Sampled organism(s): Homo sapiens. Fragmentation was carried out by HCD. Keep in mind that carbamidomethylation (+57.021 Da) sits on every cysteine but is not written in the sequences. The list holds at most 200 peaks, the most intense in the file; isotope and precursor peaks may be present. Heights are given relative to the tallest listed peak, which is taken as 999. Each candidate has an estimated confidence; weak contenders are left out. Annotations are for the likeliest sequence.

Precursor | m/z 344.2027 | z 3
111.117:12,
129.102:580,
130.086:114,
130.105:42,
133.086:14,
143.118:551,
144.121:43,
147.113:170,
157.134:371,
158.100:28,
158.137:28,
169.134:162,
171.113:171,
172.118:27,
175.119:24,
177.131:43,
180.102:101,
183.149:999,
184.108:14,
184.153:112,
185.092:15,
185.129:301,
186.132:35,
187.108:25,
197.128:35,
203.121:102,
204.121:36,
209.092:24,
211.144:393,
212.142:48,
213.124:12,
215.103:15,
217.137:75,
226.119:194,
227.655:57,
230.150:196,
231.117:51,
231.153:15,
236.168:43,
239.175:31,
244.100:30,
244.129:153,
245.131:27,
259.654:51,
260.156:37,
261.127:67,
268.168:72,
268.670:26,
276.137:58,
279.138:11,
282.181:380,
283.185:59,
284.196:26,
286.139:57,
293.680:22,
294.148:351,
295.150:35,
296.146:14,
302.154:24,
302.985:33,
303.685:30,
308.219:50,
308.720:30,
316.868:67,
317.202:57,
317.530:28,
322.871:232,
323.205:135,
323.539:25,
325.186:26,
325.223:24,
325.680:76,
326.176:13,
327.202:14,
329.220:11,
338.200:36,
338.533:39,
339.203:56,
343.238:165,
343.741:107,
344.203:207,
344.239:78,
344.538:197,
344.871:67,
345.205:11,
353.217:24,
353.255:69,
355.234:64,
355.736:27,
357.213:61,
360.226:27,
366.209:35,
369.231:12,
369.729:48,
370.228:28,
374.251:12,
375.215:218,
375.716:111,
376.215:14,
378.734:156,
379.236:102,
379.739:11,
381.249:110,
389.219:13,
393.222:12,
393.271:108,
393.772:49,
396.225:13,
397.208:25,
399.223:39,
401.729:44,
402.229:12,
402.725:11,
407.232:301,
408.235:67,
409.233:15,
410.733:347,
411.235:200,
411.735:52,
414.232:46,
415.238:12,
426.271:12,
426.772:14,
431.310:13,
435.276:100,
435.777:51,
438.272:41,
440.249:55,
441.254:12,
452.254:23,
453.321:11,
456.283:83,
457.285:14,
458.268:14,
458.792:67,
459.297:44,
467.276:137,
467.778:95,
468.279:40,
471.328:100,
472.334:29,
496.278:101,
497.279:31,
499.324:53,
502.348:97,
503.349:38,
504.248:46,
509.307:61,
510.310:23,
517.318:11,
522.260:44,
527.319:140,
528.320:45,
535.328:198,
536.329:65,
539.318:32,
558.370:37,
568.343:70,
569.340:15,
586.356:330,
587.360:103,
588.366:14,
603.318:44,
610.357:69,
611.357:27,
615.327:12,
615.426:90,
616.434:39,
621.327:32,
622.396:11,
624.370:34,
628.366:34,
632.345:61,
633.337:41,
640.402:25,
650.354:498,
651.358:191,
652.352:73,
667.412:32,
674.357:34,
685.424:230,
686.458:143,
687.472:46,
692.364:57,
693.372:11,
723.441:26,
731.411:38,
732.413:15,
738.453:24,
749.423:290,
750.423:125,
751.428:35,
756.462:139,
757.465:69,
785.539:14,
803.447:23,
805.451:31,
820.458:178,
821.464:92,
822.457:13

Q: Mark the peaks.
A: 129.102 = y1-H2O | 130.086 = y1-NH3 | 130.105 = y1-H2O M+1 | 143.118 = internal-AV-CO | 144.121 = internal-AV-CO M+1 | 147.113 = y1 | 157.134 = internal-LA-CO | 158.137 = internal-LA-CO M+1 | 171.113 = internal-AV | 172.118 = internal-AV M+1 | 183.149 = a2 | 184.153 = a2 M+1 | 185.129 = internal-LA | 186.132 = internal-LA M+1 | 187.108 = internal-VD-CO | 204.121 = y3++ | 211.144 = b2 | 215.103 = internal-VD | 230.150 = y2-CH4SO | 231.153 = y2-CH4SO M+1 | 236.168 = y4-CH4SO++ | 244.129 = internal-DK | 245.131 = internal-DK M+1 | 259.654 = y4-NH3++ | 260.156 = y4-NH3++ M+1 | 261.127 = internal-IM(ox) | 268.168 = y4++ | 268.670 = y4++ M+1 | 276.137 = y2-H2O | 282.181 = b3 | 283.185 = b3 M+1 | 284.196 = internal-LAV | 286.139 = internal-AVD | 293.680 = y5-CH4SO++ | 294.148 = y2 | 295.150 = y2 M+1 | 303.685 = b6-H2O++ | 322.871 = parent-CH4SO+++ | 323.205 = parent-CH4SO+++ M+1 | 323.539 = parent-CH4SO+++ M+2 | 325.680 = y5++ | 338.200 = parent-H2O+++ | 338.533 = parent-H2O+++ M+1 | 344.203 = parent+++ | 344.538 = parent+++ M+1 | 344.871 = parent+++ M+2 | 345.205 = parent+++ M+3 | 353.255 = a4 | 357.213 = internal-DKI | 360.226 = b7-H2O++ | 366.209 = y6-H2O++ | 369.231 = b7++ | 375.215 = y6++ | 375.716 = y6++ M+1 | 376.215 = y6++ M+2 | 378.734 = y7-CH4SO++ | 379.236 = y7-CH4SO++ M+1 | 379.739 = y7-CH4SO++ M+2 | 381.249 = b4 | 389.219 = y3-H2O | 399.223 = internal-LAVD | 401.729 = y7-H2O++ | 402.229 = y7-H2O++ M+1 | 407.232 = y3 | 408.235 = y3 M+1 | 410.733 = y7++ | 411.235 = y7++ M+1 | 411.735 = y7++ M+2 | 414.232 = internal-AVDK | 415.238 = internal-AVDK M+1 | 435.276 = y8-CH4SO++ | 435.777 = y8-CH4SO++ M+1 | 456.283 = internal-VDKI | 457.285 = internal-VDKI M+1 | 458.268 = y8-H2O++ | 467.276 = y8++ | 467.778 = y8++ M+1 | 468.279 = a5 | 471.328 = y4-CH4SO | 472.334 = y4-CH4SO M+1 | 496.278 = b5 | 497.279 = b5 M+1 | 504.248 = internal-DKIM(ox) | 517.318 = y4-H2O | 535.328 = y4 | 536.329 = y4 M+1 | 586.356 = y5-CH4SO | 587.360 = y5-CH4SO M+1 | 588.366 = y5-CH4SO M+2 | 624.370 = b6 | 632.345 = y5-H2O | 650.354 = y5 | 651.358 = y5 M+1 | 685.424 = y6-CH4SO | 731.411 = y6-H2O | 732.413 = y6-H2O M+1 | 749.423 = y6 | 750.423 = y6 M+1 | 751.428 = y6 M+2 | 756.462 = y7-CH4SO | 757.465 = y7-CH4SO M+1 | 820.458 = y7 | 821.464 = y7 M+1

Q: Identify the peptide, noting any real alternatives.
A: PLAVDKIM(ox)K (0.99)

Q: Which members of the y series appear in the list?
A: y1, y2, y3, y4, y5, y6, y7 and y8.

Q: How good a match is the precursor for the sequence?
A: The theoretical value, m/z 344.2037, yields a relative error of -2.9 ppm.

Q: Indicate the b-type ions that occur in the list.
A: b2, b3, b4, b5, b6 and b7.

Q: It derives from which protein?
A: Protein S100-A10 (S100A10, P60903), residues 49 to 57.